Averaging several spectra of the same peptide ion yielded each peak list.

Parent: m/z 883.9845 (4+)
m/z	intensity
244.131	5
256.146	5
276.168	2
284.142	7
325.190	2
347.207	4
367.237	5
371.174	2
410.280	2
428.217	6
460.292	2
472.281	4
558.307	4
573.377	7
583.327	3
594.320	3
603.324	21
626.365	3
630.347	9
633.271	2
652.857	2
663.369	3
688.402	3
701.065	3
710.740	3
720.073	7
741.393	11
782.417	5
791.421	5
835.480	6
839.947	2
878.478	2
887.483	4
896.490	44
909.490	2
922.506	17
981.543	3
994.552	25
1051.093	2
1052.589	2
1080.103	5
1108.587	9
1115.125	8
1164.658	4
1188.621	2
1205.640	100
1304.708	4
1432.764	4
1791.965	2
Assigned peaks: [(276.168, "y2"), (347.207, "y3"), (460.292, "y4"), (573.377, "y5"), (688.402, "y6"), (835.480, "y7"), (922.506, "y8"), (1108.587, "y9"), (1205.640, "y10"), (603.324, "y10²⁺"), (1304.708, "y11"), (652.857, "y11²⁺"), (1432.764, "y13"), (626.365, "b6"), (741.393, "b7"), (909.490, "b9"), (791.421, "b15²⁺"), (839.947, "b16²⁺"), (1791.965, "b17"), (896.490, "b17²⁺"), (630.347, "b18³⁺"), (994.552, "b19²⁺"), (663.369, "b19³⁺"), (1051.093, "b20²⁺"), (701.065, "b20³⁺"), (720.073, "b21³⁺"), (1115.125, "b22²⁺"), (1164.658, "b23²⁺"), (1188.621, "y10-NH3"), (594.320, "y10-H2O²⁺"), (782.417, "b15-H2O²⁺"), (887.483, "b17-H2O²⁺"), (256.146, "internal PW-CO"), (284.142, "internal PW"), (325.190, "internal GAVP"), (367.237, "internal PVLG"), (371.174, "internal PWS"), (410.280, "internal PAKL"), (633.271, "internal PWSFD")]
Possible identities:
1. AKVNNVDPAKLQESSPLPVLGAVPWSFDLIATR | 99%
Theoretical neutral mass: 3531.9090 Da
Explained intensity: 91%
Cleavages seen: 20 of 32
Order not fixed by the main ion series: A1-V6, P8-A9, K10-S15, T32-R33

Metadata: Biological source: Escherichia coli. Fragmentation = HCD.